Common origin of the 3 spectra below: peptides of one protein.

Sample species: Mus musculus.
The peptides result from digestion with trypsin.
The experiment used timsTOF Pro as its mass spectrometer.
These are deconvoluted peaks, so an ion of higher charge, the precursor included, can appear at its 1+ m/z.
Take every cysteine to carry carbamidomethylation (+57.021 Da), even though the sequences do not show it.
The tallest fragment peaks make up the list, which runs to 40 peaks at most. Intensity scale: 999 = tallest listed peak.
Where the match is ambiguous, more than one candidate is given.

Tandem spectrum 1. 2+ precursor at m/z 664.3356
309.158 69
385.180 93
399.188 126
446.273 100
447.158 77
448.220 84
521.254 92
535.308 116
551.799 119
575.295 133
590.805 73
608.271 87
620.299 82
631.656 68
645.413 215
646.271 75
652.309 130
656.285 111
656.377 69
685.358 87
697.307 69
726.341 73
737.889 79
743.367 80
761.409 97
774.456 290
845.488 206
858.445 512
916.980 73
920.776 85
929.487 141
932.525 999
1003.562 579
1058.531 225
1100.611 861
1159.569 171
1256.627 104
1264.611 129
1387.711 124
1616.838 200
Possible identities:
* APTEAPWELWK	very strong
Interpreted peaks:
* 399.188 = b4
* 446.273 = y3
* 521.254 = y8-NH3^2
* 620.299 = y10-NH3^2
* 761.409 = y5
* 858.445 = y6
* 929.487 = y7
* 1058.531 = y8
* 1159.569 = y9
* 1256.627 = y10

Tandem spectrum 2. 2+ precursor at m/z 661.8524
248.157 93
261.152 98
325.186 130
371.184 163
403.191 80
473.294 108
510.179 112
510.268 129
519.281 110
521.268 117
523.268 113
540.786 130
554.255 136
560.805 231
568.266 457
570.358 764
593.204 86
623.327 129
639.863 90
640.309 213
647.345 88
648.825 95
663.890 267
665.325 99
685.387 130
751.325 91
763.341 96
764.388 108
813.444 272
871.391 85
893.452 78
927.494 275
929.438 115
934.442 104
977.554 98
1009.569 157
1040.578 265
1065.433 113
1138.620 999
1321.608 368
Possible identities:
* NAPLNQDPVINK	very strong
Interpreted peaks:
* 261.152 = y2
* 325.186 = int. PLN
* 510.268 = b5
* 560.805 = y10-NH3^2
* 570.358 = y5
* 665.325 = int. PLNQDP
* 685.387 = y6
* 813.444 = y7
* 927.494 = y8
* 1040.578 = y9

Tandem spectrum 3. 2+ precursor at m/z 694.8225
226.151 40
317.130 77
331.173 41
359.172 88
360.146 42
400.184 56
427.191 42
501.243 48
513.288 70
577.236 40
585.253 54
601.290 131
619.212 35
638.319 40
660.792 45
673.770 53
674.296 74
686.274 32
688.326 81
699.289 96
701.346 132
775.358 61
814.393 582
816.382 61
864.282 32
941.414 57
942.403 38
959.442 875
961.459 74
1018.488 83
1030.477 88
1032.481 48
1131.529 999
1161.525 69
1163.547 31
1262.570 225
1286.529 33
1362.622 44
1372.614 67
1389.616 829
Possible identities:
* LNMAPSSSPQDNK	very strong
Interpreted peaks:
* 317.130 = int. NMA
* 359.172 = b3
* 400.184 = int. SSPQ
* 601.290 = y5
* 688.326 = y6
* 775.358 = y7
* 959.442 = y9
* 1030.477 = y10
* 1161.525 = y11

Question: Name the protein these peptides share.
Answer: SPEM family member 3 (Spem3, A0A1B0GT45).

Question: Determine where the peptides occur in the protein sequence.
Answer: APTEAPWELWK (119-129), LNMAPSSSPQDNK (166-178), NAPLNQDPVINK (850-861).

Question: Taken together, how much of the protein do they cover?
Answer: The protein has 1251 residues and they cover 36 of them (3%).